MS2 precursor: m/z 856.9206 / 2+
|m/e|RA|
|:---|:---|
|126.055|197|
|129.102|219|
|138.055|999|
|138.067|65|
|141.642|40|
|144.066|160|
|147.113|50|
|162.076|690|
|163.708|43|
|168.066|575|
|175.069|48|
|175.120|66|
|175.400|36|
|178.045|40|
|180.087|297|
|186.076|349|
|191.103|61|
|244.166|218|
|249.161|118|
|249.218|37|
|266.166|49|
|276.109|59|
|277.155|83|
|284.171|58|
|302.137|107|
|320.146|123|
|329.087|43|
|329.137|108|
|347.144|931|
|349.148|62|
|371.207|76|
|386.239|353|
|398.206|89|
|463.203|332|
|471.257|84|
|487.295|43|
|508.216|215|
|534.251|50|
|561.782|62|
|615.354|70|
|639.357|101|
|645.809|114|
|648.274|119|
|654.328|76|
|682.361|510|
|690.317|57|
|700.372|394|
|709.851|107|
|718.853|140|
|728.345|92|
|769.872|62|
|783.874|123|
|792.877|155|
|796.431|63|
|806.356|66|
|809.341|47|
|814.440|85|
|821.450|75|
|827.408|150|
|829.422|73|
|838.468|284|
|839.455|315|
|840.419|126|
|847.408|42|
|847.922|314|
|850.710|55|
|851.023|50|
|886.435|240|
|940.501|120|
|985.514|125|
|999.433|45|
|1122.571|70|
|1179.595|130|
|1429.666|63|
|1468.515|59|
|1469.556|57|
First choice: YIEQGHVGGKGSESHK (99%)
PTMs: none
Backbone bonds with an ion: 10 of 15
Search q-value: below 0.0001
Species: Akkermansia muciniphila
Annotation: 147.113 (y1); 284.171 (y2); 371.207 (y3); 829.422 (y8); 886.435 (y9); 985.514 (y10); 1122.571 (y11); 561.782 (y11++); 1179.595 (y12); 654.328 (y13++); 718.853 (y14++); 277.155 (b2); 534.251 (b4); 728.345 (b6); 827.408 (b7); 1429.666 (b14); 783.874 (b15++); 129.102 (y1-H2O); 645.809 (y13-NH3++); 709.851 (y14-H2O++); 249.161 (a2); 847.922 (prec-H2O++)

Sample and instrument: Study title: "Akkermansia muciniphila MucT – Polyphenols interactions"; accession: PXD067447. The sample analysed here came from Akkermansia muciniphila ATCC BAA-835. Experimental condition: strain: MucT (ATCC BAA-835); material: cells; medium: basal medium; treatment: vehicle control; time: 21 h. Proteolytic enzyme: trypsin. Mass spectrometer: Orbitrap Exploris 480. Fragmentation method: HCD.